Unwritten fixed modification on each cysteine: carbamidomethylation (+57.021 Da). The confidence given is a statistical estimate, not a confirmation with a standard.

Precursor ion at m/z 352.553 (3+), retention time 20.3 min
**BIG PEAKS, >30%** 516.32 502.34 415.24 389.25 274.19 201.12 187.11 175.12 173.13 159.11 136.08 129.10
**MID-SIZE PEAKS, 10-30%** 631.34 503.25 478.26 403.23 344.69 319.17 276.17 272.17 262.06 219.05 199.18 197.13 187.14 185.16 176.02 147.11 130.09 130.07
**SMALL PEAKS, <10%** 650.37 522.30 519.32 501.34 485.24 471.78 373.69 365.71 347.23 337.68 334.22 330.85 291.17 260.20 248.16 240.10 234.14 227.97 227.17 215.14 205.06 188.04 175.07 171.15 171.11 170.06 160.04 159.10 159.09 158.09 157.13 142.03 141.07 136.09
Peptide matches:
- LIVVKPDGSK (highly likely, 90%)
Calculated monoisotopic mass: 1054.6386 Da; Share of listed intensity explained: 19%; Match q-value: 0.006; From protein: Lamin-like protein (lmnB, Q54HI5); Position in protein: 620-629; Organism: Dictyostelium discoideum; Measured neutral mass: 1054.637 Da; Residues whose order the peaks leave open: P6-D7
Peak labels: y1-H2O+ (129.10) | y1-NH3+ (130.09) | y1+ (147.11) | a2+ (199.18) | b2+ (227.17) | y2+ (234.14) | y3+ (291.17) | y7++ (365.71) | y8++ (415.24) | y9++ (471.78) | y5-H2O+ (485.24) | y5+ (503.25) | y6+ (631.34)

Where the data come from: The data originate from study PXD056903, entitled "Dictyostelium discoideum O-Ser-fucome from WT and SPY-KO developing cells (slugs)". The biological source of the sample is Dictyostelium discoideum. Sample conditions: strain: AX3; genotype: wild type; treatment: immunoprecipitation with anti-O-Ser-fucose antibody; extract: anti-FOS immunoprecipitate. Protease: trypsin. Instrument = Q Exactive Plus; fragmentation = HCD.